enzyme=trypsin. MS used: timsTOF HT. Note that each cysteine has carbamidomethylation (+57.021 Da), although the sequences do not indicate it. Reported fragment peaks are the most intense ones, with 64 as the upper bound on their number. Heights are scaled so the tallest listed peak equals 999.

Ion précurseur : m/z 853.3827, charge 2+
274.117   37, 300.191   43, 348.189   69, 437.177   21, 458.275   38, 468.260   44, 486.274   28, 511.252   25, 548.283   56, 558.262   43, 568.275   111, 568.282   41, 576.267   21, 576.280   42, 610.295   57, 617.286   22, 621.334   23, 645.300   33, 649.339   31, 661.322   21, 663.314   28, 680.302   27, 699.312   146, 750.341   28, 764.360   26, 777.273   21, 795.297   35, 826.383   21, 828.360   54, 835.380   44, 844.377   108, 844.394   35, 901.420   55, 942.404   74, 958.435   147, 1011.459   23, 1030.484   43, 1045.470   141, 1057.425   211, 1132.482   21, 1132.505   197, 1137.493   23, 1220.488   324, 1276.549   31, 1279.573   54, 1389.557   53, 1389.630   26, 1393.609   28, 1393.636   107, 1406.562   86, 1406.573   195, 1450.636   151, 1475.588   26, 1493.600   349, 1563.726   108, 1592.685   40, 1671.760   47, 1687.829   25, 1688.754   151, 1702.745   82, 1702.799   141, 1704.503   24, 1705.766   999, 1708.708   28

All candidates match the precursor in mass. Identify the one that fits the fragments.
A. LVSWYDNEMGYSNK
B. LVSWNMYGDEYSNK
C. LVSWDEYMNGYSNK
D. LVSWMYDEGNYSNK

Selected: A, LVSWYDNEMGYSNK.

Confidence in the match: 99%
Matched peaks: 348.19 is y3, 511.25 is y4, 568.28 is y5, 699.31 is y6, 828.36 is y7, 942.40 is y8, 1057.43 is y9, 1220.49 is y10, 1406.57 is y11, 1493.60 is y12, 1592.69 is y13, 300.19 is b3, 486.27 is b4, 649.34 is b5, 764.36 is b6, 1389.56 is y11-17, 1475.59 is y12-18, 468.26 is b4-18, 458.28 is a4, 844.38 is prec-18^2, 1705.77 is prec